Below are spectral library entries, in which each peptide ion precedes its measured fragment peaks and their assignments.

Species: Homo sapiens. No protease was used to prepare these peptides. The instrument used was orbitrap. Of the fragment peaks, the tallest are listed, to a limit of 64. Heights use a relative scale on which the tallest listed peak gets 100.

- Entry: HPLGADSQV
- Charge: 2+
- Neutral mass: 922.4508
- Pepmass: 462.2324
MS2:
120.081 (11.2%)
129.103 (81.1%)
133.032 (6.1%)
136.076 (19.1%)
141.103 (6.2%)
149.046 (7.6%)
150.059 (21.4%)
159.077 (7.3%)
169.098 (8.2%)
175.120 (5.1%)
183.114 (41.3%)
183.150 (12.0%)
185.057 (8.1%)
187.072 (8.3%)
199.108 (5.7%)
200.129 (8.0%)
200.140 (6.8%)
211.145 (9.4%)
216.099 (7.1%)
225.044 (5.0%)
226.156 (11.3%)
228.135 (13.4%) (y2-H2O)
229.119 (32.9%) (y2-NH3)
235.120 (86.0%) (b2)
244.095 (5.9%) (int. GAD)
257.125 (11.1%)
263.107 (9.9%)
268.166 (10.2%) (int. PLG)
269.114 (8.7%)
298.141 (13.9%)
330.194 (77.5%) (b3-H2O)
333.105 (12.5%)
339.204 (12.4%) (int. PLGA)
341.019 (16.7%)
348.205 (9.4%) (b3)
357.178 (6.5%) (int. LGAD)
359.030 (100.0%)
360.160 (13.8%)
387.214 (5.9%) (b4-H2O)
395.168 (6.0%)
399.062 (5.8%)
405.226 (19.8%) (b4)
429.090 (14.0%)
444.240 (5.6%)
448.269 (7.7%) (a5)
454.231 (32.6%) (int. PLGAD)
458.252 (13.5%) (b5-H2O)
476.263 (40.2%) (b5)
523.254 (5.1%)
558.290 (5.7%)
573.280 (73.1%) (b6-H2O)
591.291 (54.5%) (b6)
631.296 (13.0%)
632.319 (13.2%)
642.301 (19.1%)
650.329 (11.4%) (a7)
659.327 (9.9%)
660.312 (31.7%) (b7-H2O)
677.339 (25.4%)
678.324 (16.2%) (b7)
695.351 (12.6%)
760.376 (9.2%)
788.371 (12.7%) (b8-H2O)
887.420 (5.1%)
Confidence in the match: 99%

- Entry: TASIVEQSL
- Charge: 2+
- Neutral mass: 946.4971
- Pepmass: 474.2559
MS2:
120.081 (81.4%)
129.066 (13.2%)
129.103 (84.7%)
132.102 (100.0%) (y1)
133.086 (50.8%)
136.076 (77.7%)
145.098 (79.9%) (a2)
147.113 (9.6%)
155.071 (9.2%)
155.119 (9.2%)
172.098 (12.5%)
173.129 (57.6%)
177.113 (12.7%)
182.082 (9.5%)
201.124 (51.3%) (y2-H2O)
213.088 (10.4%)
219.135 (66.9%) (y2)
228.160 (18.0%)
229.119 (19.6%)
235.121 (10.7%)
239.150 (5.5%)
240.099 (18.2%)
241.083 (5.5%)
242.114 (51.4%) (b3-H2O)
247.166 (7.9%)
254.150 (9.7%)
258.110 (11.2%)
260.125 (30.2%) (b3)
260.198 (9.8%)
282.181 (5.4%) (int. SIV-H2O)
300.193 (9.1%) (int. SIV)
303.229 (8.2%)
311.171 (5.2%)
312.157 (10.4%)
317.176 (10.3%)
319.111 (5.9%)
327.131 (10.3%)
327.204 (15.6%)
329.183 (19.4%) (y3-H2O)
341.182 (6.9%)
345.177 (51.3%)
345.214 (10.3%) (a4)
355.198 (42.4%) (b4-H2O)
357.177 (6.5%) (int. VEQ)
371.229 (5.5%) (int. ASIV)
373.210 (20.4%) (b4)
398.253 (6.7%)
454.266 (12.9%) (b5-H2O)
456.279 (12.1%)
465.197 (5.1%)
472.277 (13.8%) (b5)
551.331 (6.6%)
565.343 (10.8%)
578.342 (8.1%)
583.311 (6.4%) (b6-H2O)
596.355 (6.8%)
597.356 (10.4%)
684.412 (9.9%)
700.404 (19.8%)
702.275 (14.7%)
785.450 (15.1%)
787.437 (7.2%)
888.365 (12.2%)
930.386 (22.7%)
Confidence in the match: 99%